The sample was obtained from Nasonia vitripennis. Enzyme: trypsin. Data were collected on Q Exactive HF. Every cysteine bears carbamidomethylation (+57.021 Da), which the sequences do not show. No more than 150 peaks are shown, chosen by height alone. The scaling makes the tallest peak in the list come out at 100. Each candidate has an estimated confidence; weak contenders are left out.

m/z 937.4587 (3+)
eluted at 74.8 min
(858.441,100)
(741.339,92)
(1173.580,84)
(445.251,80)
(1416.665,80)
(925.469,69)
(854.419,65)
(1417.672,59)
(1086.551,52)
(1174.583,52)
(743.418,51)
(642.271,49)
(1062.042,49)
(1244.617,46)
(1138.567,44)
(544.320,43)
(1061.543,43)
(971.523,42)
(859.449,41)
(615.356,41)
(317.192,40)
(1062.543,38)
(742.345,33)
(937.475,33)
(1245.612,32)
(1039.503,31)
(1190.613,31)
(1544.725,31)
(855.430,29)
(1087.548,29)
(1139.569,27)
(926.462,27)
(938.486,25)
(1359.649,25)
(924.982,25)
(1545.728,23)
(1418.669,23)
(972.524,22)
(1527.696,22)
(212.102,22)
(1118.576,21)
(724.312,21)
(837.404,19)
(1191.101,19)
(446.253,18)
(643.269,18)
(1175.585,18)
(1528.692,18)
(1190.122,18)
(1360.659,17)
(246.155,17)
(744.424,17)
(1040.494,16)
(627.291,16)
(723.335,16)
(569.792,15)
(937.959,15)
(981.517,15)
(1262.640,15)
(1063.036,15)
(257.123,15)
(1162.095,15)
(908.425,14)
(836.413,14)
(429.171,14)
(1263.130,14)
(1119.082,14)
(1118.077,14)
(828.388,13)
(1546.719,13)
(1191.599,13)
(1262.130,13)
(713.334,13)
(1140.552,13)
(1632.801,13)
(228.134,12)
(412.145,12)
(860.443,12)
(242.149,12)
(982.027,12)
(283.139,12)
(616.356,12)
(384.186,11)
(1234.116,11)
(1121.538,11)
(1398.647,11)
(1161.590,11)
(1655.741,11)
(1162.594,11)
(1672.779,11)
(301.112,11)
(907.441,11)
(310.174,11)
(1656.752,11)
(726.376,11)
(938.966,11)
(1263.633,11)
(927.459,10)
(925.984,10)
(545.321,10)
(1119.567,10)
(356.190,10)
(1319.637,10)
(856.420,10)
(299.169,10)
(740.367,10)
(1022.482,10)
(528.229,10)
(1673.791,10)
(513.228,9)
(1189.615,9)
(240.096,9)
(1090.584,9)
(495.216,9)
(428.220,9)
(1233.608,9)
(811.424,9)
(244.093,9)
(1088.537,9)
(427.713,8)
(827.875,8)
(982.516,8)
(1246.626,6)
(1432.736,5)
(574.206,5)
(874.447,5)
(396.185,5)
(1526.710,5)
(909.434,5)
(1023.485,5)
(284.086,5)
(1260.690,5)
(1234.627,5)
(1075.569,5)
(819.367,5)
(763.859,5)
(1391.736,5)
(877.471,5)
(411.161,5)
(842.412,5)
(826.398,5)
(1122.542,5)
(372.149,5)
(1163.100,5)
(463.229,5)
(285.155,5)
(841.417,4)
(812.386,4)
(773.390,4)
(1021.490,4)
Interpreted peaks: y2 +AR 246.155; y3 +A 317.192; y4 +Q 445.251; y5 +V 544.320; y6 +A 615.356; y7 +Q 743.418; y8 +D 858.441; y9 +I 971.523; y10 +D 1086.551; y11 +S 1173.580; y12 +A 1244.617; y13 +D 1359.649; y14 +G 1416.665; y15 +Q 1544.725; y16 +Q 1672.779; b2 +NP 212.102; b3 +A 283.139; b4 +T 384.186; b5 +E 513.228; b6 +E 642.271; b7 +V 741.339; b8 +I 854.419; b9 +A 925.469; b10 +N 1039.503; b11 +V 1138.567; y4-NH3 428.220; y8-NH3 841.417; y14-H2O 1398.647; y15-H2O 1526.710; y15-NH3 1527.696; y15-H2O 2+ 763.859; y16-NH3 2+ 828.388; y22-H2O 2+ 1140.552; b5-H2O 495.216; b7-H2O 723.335; b7-NH3 724.312; b8-H2O 836.413; b8-NH3 837.404; b9-H2O 907.441; b9-NH3 908.425; b10-H2O 1021.490; b10-NH3 1022.482; b11-NH3 1121.538; a4 356.190; VQ internal 228.134; DQ internal 244.093; QQ internal 257.123; ANV internal 285.155; IAN internal 299.169; QGD internal 301.112; QGDA internal 372.149; QQGD internal 429.171; PATEE internal 528.229; y4 isotope 446.253; y5 isotope 545.321; y6 isotope 616.356; b6 isotope 643.269; b7 isotope 742.345; y7 isotope 744.424; y8 isotope 859.449; b9-NH3 isotope 909.434; y9 isotope 972.524; b10-NH3 isotope 1023.485; y10 isotope 1087.548; b11-NH3 isotope 1122.542; b11 isotope 1139.569; y11 isotope 1174.583; y11 2nd isotope 1175.585; y12 isotope 1245.612; y13 isotope 1360.659; y14 isotope 1417.672; y14 2nd isotope 1418.669; y15-NH3 isotope 1528.692; y15 isotope 1545.728; y15 2nd isotope 1546.719; y16 isotope 1673.791
Call: NPATEEVIANVQQGDASDIDQAVQAAR, very strong
Modified residues: none | Calculated mass: 2809.3478 Da | Intensity explained: 67% | Bonds covered: 24 of 26 | Source protein: Aldehyde dehydrogenase domain-containing protein (A0A7M7Q608) | Protein positions: 53-79 | Taxon: Nasonia vitripennis